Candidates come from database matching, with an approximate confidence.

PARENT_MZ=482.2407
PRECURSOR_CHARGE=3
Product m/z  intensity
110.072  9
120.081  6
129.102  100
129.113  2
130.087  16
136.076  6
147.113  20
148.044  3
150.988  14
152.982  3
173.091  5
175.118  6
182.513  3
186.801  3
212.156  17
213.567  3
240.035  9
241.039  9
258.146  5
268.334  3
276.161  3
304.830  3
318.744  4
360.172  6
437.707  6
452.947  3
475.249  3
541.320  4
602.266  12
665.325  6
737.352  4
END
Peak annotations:
| m/z | ion |
|---|---|
| 110.072 | Imm-H |
| 120.081 | Imm-F |
| 129.102 | y1-H2O+ |
| 130.087 | y1-NH3+ |
| 147.113 | y1+ |
| 258.146 | y2-H2O+ |
| 360.172 | y6-H2O++ |
| 437.707 | y7++ |
| 475.249 | y4+ |
| 602.266 | y10++ |
| 737.352 | y6+ |
Candidates:
1. LKAEEHFDQAEK - 0.90
Share of listed intensity explained: 63%
Bond coverage: 5 of 11
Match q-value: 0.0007
Protein: Uncharacterized protein YrhO (yrhO, O05405)
Residues: 84-95
Protein's organism: Bacillus subtilis
Order taken from the database: L1-K2, A3-E5, F7-D8, Q9-E11

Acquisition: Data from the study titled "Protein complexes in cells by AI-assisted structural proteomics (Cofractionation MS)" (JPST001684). The sample was obtained from Bacillus subtilis subsp. subtilis str. 168. Peptides were produced with trypsin as the protease. For these measurements the instrument was Q Exactive.